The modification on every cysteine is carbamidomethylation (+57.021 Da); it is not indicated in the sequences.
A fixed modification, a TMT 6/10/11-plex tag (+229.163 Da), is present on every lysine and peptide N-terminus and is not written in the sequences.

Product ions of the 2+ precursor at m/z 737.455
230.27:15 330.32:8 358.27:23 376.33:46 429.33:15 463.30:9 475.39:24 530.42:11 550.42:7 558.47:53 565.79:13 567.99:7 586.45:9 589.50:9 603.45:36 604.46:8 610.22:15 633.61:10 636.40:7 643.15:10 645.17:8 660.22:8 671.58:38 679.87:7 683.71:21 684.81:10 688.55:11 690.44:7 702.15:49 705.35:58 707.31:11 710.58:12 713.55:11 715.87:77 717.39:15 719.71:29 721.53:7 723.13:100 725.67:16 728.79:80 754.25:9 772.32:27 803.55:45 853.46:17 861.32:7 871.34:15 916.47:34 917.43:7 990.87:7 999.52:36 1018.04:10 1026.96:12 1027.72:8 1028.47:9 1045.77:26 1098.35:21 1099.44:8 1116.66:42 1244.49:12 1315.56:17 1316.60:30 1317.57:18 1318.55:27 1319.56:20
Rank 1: QAELTVQVK (confidence 0.99)
Modified residues: only the fixed ones; Cleavages seen: 8 of 8; Order not fixed by the main ion series: none
Fragment matches: 376.33 y1, 475.39 y2, 603.45 y3, 803.55 y5, 916.47 y6, 1045.77 y7, 1116.66 y8, 358.27 b1, 429.33 b2, 558.47 b3, 671.58 b4, 772.32 b5, 999.52 b7, 586.45 y3-NH3, 853.46 b6-H2O, 330.32 a1, 530.42 a3, 728.79 prec-H2O++, 604.46 y3 13C, 917.43 y6 13C

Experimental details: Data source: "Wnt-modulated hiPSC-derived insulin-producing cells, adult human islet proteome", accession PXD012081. The origin of the sample is Homo sapiens. Experimental condition: run type: fraction series; material: hiPSC-derived pancreatic endocrine cells and adult pancreatic islets (mixed in TMT pool); extract: basic pH reversed-phase peptide fraction. Digested with trypsin. Fragmentation was carried out by CID, with Orbitrap Fusion as the instrument. Fragment m/z values are accurate only to about 0.5.